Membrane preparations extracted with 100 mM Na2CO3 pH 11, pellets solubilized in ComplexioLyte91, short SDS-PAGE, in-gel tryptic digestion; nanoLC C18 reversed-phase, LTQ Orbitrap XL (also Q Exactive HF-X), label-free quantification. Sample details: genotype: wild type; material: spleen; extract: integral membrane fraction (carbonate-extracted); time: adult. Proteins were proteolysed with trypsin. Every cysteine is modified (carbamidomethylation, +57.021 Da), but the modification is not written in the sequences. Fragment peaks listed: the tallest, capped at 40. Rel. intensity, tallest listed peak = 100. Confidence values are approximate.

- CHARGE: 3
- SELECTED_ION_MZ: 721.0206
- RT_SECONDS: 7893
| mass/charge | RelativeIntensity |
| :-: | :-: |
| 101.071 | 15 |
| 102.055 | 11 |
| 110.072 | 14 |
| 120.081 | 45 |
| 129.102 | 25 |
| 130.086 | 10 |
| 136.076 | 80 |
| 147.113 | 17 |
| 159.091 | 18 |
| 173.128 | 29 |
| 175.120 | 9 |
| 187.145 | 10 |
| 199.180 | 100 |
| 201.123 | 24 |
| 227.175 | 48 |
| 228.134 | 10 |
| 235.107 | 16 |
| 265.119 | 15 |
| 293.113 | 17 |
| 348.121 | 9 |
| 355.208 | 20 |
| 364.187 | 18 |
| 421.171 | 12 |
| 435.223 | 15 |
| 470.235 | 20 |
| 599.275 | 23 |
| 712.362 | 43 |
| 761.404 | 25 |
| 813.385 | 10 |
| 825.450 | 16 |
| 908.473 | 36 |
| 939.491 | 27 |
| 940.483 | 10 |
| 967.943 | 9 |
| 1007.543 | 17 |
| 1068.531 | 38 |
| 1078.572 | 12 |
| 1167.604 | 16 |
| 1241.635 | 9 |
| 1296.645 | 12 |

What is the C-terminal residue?
The residue is lysine (K).

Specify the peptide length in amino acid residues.
Residues: 18.

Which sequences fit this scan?
LLYEQAM[Oxidation]EVENLLEDHAK
Probability: 0.99
Competing matches: none found

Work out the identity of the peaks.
[(147.113, "y1"), (355.208, "y3"), (470.235, "y4"), (599.275, "y5"), (712.362, "y6"), (825.450, "y7"), (939.491, "y8"), (1068.531, "y9"), (1167.604, "y10"), (1296.645, "y11"), (967.943, "y16^2"), (227.175, "b2"), (129.102, "y1-H2O"), (130.086, "y1-NH3"), (201.123, "y2-NH3"), (199.180, "a2"), (228.134, "int. NL"), (265.119, "int. YE-CO"), (293.113, "int. YE"), (348.121, "int. AM[Oxidation]E"), (421.171, "int. YEQ"), (101.071, "immonium Q"), (102.055, "immonium E"), (110.072, "immonium H"), (136.076, "immonium Y")]

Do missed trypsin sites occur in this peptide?
No, none.

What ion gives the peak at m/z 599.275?
mz=599.275; ion=y5; description=the last 5 residues (EDHAK), charge 1+

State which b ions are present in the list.
b2.